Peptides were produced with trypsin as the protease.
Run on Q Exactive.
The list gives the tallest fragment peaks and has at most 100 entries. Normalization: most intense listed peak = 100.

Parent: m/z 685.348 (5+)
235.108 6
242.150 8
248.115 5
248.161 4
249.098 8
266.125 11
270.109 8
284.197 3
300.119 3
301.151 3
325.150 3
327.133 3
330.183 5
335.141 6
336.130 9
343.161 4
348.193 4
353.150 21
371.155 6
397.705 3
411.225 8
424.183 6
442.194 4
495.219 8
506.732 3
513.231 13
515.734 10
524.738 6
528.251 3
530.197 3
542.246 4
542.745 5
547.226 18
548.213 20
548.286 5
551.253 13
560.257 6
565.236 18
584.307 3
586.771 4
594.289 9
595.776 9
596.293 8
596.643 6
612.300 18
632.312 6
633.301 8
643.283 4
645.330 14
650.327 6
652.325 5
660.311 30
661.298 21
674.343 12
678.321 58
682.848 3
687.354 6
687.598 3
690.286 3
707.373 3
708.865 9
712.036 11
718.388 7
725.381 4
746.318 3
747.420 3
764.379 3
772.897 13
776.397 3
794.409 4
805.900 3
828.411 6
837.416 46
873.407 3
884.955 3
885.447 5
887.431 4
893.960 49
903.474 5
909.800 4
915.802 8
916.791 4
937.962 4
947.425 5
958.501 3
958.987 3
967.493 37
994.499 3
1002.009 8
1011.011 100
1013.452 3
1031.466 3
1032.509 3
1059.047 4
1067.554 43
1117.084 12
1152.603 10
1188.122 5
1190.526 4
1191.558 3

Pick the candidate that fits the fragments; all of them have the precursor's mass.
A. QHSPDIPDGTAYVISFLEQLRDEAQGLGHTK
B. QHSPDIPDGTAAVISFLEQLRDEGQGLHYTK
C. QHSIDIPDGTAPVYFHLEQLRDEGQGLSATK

B fits best. Matched b and y ions by option: 14 for A, 27 for B and 5 for C.

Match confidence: confident
Marked peaks: 235.11 -> internal SF | 242.15 -> internal QL | 248.12 -> b2-H2O | 248.16 -> y2 | 249.10 -> b2-NH3 | 266.13 -> b2 | 270.11 -> internal PDG | 284.20 -> internal AVI | 300.12 -> internal SPD | 301.15 -> internal GTAA | 330.18 -> internal ISF-H2O | 336.13 -> b3-NH3 | 348.19 -> internal ISF | 371.16 -> internal PDGT | 411.23 -> y3 | 442.19 -> internal PDGTA | 513.23 -> internal PDGTAA | 515.73 -> b10-H2O++ | 524.74 -> b10++ | 547.23 -> b5-H2O | 548.21 -> b5-NH3 | 548.29 -> y4 | 551.25 -> b11-H2O++ | 560.26 -> b11++ | 565.24 -> b5 | 586.77 -> b12-H2O++ | 595.78 -> b12++ | 650.33 -> a6 | 652.33 -> y11++ | 660.31 -> b6-H2O | 661.30 -> b6-NH3 | 674.34 -> y17+++ | 678.32 -> b6 | 708.87 -> y12++ | 712.04 -> y18+++ | 718.39 -> y6 | 764.38 -> y13-NH3++ | 772.90 -> y13++ | 837.42 -> y14++ | 884.96 -> y15-H2O++ | 885.45 -> y15-H2O++ M+1 | 893.96 -> y15++ | 903.47 -> y8 | 915.80 -> y25+++ | 947.43 -> b9 | 958.99 -> y16-NH3++ | 967.49 -> y16++ | 1002.01 -> y17-H2O++ | 1011.01 -> y17++ | 1032.51 -> y9 | 1059.05 -> y18-NH3++ | 1067.55 -> y18++ | 1117.08 -> y19++ | 1152.60 -> y20++ | 1188.12 -> y21++